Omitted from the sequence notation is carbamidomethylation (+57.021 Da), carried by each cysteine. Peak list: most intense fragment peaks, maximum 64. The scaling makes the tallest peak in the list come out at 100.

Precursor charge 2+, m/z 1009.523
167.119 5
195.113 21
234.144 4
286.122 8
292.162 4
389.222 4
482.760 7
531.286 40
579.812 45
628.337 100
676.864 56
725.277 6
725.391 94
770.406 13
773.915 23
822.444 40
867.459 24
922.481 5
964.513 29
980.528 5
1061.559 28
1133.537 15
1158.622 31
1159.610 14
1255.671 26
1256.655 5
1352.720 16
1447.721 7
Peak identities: 628.337 y13^2, 725.391 y15^2, 676.864 y14^2, 579.812 y12^2, 531.286 y11^2, 822.444 y17^2, 1158.622 y12, 964.513 y10, 1061.559 y11, 1255.671 y13, 867.459 y9, 773.915 y16^2, 195.113 int PP, 1352.720 y14, 770.406 y8, 286.122 b3-H2O, 482.760 y10^2, 167.119 int PP-CO, 234.144 y2, 389.222 int PPPP
First choice: ATMAPPPPPPPPPPPPASSSK
Match confidence: very high, 99%
Other possibilities: none close
PTMs: none
Molecular formula: C93H144N22O26S
Calculated monoisotopic mass: 2017.0343 Da
Backbone bonds with an ion: 11 of 20
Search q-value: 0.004
From protein: TonB protein (MXAN_1449, Q1DCB7)
Precursor neutral mass: 2017.031 Da
Order not shown by the fragments: A1-A4, P14-S19, S20-K21

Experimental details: Organism(s): Myxococcus xanthus DK 1622. Sample conditions: strain: DK1622 derivative. Digest: trypsin. Instrument for these spectra: Q Exactive.